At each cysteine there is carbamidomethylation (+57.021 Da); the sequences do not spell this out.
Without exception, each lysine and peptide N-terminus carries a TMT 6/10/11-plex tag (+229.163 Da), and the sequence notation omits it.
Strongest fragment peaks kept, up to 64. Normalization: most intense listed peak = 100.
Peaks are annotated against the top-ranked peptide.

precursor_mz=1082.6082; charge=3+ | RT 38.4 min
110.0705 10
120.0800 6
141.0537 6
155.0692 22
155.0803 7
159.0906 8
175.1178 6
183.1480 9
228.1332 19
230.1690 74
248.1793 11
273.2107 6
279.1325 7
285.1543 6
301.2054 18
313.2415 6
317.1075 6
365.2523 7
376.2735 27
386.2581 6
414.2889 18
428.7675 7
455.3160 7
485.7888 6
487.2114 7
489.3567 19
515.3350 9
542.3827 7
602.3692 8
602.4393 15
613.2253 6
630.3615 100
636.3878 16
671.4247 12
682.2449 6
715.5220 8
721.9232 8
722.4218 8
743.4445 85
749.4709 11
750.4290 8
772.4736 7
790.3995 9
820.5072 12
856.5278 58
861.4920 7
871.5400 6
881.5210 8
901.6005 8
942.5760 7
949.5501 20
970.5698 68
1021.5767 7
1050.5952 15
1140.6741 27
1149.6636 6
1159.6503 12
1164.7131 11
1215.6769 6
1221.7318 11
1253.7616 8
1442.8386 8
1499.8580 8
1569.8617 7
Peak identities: 279.13 [y2], 636.39 [y3], 749.47 [y4], 820.51 [y5], 949.55 [y6], 1050.60 [y7], 1149.66 [y8], 301.21 [b1], 414.29 [b2], 515.34 [b3], 630.36 [b4], 743.44 [b5], 856.53 [b6], 970.57 [b7], 1140.67 [b9], 1253.76 [b10], 1569.86 [b14], 1442.84 [y11-CH4SO], 1499.86 [y12-CH4SO], 273.21 [a1], 602.37 [a4], 942.58 [a7], 155.08 [internal GP], 228.13 [internal IN], 285.15 [internal NIG], 317.11 [internal GGSD], 455.32 [internal KP], 542.38 [internal ALK], 671.42 [internal EALK], 230.17 [tag ion]
Suggested sequence: AITDIINIGIGGSDLGPLM[+15.9949]VTEALKPY (70%); AITDIINIGIGGSDLGP[+15.9949]LMVTEALKPY (20%)
Neutral mass: 3244.803 Da

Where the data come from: They suggest casein labelled with tandem mass tags (TMT) and measured in four runs, possibly as a method or standard test. Proteins were digested with trypsin. Precursors were fragmented using HCD.